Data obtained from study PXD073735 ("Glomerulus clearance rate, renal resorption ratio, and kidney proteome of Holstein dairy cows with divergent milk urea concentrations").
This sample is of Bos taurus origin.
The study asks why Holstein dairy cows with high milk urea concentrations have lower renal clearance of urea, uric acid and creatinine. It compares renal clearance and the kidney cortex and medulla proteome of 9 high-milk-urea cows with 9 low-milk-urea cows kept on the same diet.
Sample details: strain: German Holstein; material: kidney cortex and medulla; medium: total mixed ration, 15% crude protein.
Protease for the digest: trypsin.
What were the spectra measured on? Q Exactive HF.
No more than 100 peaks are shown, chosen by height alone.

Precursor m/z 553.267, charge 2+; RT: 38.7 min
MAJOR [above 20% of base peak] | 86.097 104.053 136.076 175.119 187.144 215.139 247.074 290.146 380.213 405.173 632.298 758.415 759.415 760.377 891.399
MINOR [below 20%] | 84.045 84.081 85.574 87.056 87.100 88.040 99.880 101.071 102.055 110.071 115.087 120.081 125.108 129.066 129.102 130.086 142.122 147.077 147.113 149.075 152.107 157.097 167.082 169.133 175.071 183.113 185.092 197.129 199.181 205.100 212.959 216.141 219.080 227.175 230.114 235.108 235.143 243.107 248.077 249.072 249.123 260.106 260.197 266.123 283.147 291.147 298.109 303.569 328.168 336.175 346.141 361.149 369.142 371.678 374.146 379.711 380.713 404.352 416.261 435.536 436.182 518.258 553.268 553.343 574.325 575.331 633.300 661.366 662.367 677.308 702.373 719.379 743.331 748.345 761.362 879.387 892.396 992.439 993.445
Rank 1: LTMQNLN[Deamidated]DR (50%); else ITMQNLN[Deamidated]DR (50%)
Leucine and isoleucine cannot be told apart here.
Measured neutral mass: 1104.519 Da
Annotated peaks, taking the likeliest candidate:
84.045,Q-17 immonium
86.097,L/I immonium
87.056,N immonium
87.100,L/I immonium M+1
88.040,D immonium
101.071,Q immonium
104.053,M immonium
175.119,y1
187.144,a2
197.129,b2-18
215.139,b2
216.141,b2 M+1
243.107,internal QN
260.106,internal MQ
290.146,y2
291.147,y2 M+1
328.168,b3-18
371.678,y6-18^2
374.146,internal MQN
405.173,y3
518.258,y4
553.268,precursor^2
632.298,y5
633.300,y5 M+1
743.331,y6-17
891.399,y7
892.396,y7 M+1
992.439,y8
993.445,y8 M+1